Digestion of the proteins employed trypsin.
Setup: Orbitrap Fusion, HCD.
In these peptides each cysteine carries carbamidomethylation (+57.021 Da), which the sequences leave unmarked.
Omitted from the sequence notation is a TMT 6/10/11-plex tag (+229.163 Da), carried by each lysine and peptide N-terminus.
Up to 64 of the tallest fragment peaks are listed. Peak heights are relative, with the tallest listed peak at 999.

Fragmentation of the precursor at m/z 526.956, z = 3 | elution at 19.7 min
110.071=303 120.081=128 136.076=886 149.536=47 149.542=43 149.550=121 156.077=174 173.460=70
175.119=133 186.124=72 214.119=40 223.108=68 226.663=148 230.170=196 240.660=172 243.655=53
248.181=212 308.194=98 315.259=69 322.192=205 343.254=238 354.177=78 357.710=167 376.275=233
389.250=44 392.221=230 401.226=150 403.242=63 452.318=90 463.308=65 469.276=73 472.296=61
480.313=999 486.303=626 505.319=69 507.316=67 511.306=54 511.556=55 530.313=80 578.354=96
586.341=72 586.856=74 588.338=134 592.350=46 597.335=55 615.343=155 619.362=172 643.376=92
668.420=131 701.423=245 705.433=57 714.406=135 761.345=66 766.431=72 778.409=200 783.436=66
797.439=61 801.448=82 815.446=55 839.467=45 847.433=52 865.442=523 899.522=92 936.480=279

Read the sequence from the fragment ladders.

At charge 3+, a precursor m/z of 526.956 gives a neutral mass of 1577.846 Da.

Reading from the C-terminal end, the y series starts at water plus a proton (19.018):
y1 175.119: +156.101 = R
y3 389.250: +214.131 = tentatively L/I + T, order unknown
y4 486.303: +97.053 = P
y5 615.343: +129.040 = E
y6 778.409: +163.066 = Y
y7 865.442: +87.033 = S
y8 936.480: +71.038 = A
What remains between the final y ion and the whole peptide (MH+)? 642.37 = a stretch that the mass alone does not identify

b ladder as read from the N-terminus, with a proton (1.007) as the base:
b1 343.254: +342.247 = L/I with the terminal +229.16
b2 480.313: +137.059 = H
b3 643.376: +163.063 = Y
b5 801.448: +158.072 = tentatively A + S, or G + T, order unknown

The steps fix LHYASYEP[214.131]R, where a mass stands for residues that they leave open. Leu and Ile weigh the same, so both are written L.

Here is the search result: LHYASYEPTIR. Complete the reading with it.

- TI: calculated 214.132, observed 214.131
Whole peptide: calculated 1577.840 Da, measured 1577.846.

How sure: secure, 99%
Fragment ions:
b2: 480.313
immonium Y: 136.076
y4: 486.303
y7: 865.442
immonium H: 110.071
y8: 936.480
b1: 343.254
b5-H2O++: 392.221
b3++: 322.192
y6: 778.409
whole tag: 230.170
b2++: 240.660
b4++: 357.710
y5: 615.343
b5++: 401.226
y1: 175.119
b3: 643.376
a2: 452.318
b5: 801.448
y4-NH3: 469.276
y3-H2O++: 186.124
a1: 315.259
b5-H2O: 783.436
y5-H2O: 597.335
y4++: 243.655
y7-H2O: 847.433
y3: 389.250
Probably mixed in: IENQTFNEK/3 at m/z 527.63, with y1 376.275, b2 472.296, y2 505.319, b3 586.341, y3 619.362, y4 766.431, b5 815.446